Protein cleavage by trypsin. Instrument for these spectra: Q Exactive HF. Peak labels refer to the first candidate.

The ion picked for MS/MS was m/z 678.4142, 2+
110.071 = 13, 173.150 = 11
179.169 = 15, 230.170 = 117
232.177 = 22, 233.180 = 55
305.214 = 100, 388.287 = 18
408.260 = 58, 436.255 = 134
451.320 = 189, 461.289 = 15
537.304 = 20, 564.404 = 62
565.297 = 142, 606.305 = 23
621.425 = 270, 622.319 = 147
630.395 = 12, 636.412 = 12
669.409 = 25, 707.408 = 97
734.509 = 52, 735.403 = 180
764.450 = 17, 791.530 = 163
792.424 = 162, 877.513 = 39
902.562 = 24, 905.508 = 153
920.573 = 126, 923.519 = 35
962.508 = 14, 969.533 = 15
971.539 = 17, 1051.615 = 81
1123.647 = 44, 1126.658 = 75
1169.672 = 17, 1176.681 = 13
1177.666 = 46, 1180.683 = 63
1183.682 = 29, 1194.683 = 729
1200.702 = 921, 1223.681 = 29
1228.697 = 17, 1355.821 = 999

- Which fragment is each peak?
  m/z 451.32: y1
m/z 564.40: y2
m/z 621.43: y3
m/z 734.51: y4
m/z 791.53: y5
m/z 920.57: y6
m/z 436.26: b1
m/z 565.30: b2
m/z 622.32: b3
m/z 735.40: b4
m/z 792.42: b5
m/z 905.51: b6
m/z 902.56: y6-H2O
m/z 408.26: a1
m/z 537.30: a2
m/z 707.41: a4
m/z 877.51: a6
m/z 669.41: parent-H2O++
m/z 1355.82: parent
m/z 305.21: whole tag

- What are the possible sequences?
  [TMTpro]-MEGIGLK[TMTpro], confident

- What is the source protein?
  PRA1 family protein 3 (Arl6ip5, Q9ES40), residues 152 to 158.

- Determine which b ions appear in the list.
  b1, b2, b3, b4, b5 and b6.